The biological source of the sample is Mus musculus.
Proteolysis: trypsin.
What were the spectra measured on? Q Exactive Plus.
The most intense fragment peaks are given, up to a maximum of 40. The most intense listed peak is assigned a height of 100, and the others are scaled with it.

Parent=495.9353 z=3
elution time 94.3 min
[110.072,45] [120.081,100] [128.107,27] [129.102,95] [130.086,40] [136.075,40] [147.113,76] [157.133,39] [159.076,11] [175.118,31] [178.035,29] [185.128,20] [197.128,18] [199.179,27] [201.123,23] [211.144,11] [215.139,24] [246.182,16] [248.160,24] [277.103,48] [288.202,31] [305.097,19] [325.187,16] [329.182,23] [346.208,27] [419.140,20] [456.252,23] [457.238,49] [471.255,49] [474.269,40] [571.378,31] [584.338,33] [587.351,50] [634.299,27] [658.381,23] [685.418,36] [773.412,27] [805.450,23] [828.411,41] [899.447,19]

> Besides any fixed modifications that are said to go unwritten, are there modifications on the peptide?
No modifications to list.

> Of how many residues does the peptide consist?
Peptide length = 13 residues.

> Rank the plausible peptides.
KLNDLEDALQQAK [high]

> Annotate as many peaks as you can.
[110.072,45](none) [120.081,100](none) [128.107,27](none) [129.102,95](y1-H2O) [130.086,40](y1-NH3) [136.075,40](none) [147.113,76](y1) [157.133,39](none) [159.076,11](none) [175.118,31](none) [178.035,29](none) [185.128,20](none) [197.128,18](none) [199.179,27](none) [201.123,23](y2-NH3) [211.144,11](none) [215.139,24](none) [246.182,16](none) [248.160,24](none) [277.103,48](none) [288.202,31](none) [305.097,19](none) [325.187,16](none) [329.182,23](y3-NH3) [346.208,27](y3) [419.140,20](none) [456.252,23](y4-H2O) [457.238,49](y4-NH3) [471.255,49](b4) [474.269,40](y4) [571.378,31](none) [584.338,33](b5) [587.351,50](y5) [634.299,27](none) [658.381,23](y6) [685.418,36](none) [773.412,27](y7) [805.450,23](none) [828.411,41](b7) [899.447,19](b8)

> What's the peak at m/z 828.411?
The identity of the m/z 828.411 peak is b7: the first 7 residues (KLNDLED), charge 1+.

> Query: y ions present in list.
y1, y3, y4, y5, y6 and y7.